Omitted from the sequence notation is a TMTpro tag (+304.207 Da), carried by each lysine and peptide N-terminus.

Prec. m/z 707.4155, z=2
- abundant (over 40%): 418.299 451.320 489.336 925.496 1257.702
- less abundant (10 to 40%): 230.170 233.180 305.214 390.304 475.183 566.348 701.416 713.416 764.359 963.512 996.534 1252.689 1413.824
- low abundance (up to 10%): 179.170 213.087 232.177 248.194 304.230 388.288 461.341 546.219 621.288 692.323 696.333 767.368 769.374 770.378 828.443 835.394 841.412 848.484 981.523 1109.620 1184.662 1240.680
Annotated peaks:
451.320: y1+ +K
566.348: y2+ +D
713.416: y3+ +F
828.443: y4+ +D
925.496: y5+ +P
996.534: y6+ +A
418.299: b1+ +L
489.336: b2+ +A
701.416: b4+ +PD
848.484: b5+ +F
963.512: b6+ +D
390.304: a1+
461.341: a2+
1413.824: parent+
213.087: internal-PD
475.183: internal-PDFD
305.214: cleaved tag
Plausible peptides:
  LAPDFDK 0.99
Precursor error: +0.3 ppm
Cleavages seen: 6 of 6
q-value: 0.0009
From protein: Dynamin-like GTPase OPA1, mitochondrial (OPA1, O60313)

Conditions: The sample under study is from Homo sapiens. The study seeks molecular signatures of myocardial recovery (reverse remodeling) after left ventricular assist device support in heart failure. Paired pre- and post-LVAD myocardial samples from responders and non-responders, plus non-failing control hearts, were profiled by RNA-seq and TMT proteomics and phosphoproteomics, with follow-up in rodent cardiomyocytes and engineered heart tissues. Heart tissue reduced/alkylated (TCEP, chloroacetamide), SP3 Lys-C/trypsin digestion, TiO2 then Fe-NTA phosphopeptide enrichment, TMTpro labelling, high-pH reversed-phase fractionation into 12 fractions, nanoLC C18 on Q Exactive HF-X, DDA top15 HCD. enzyme=trypsin. Measured on Q Exactive HF-X. Note that fragments of known charge are reported as if singly charged.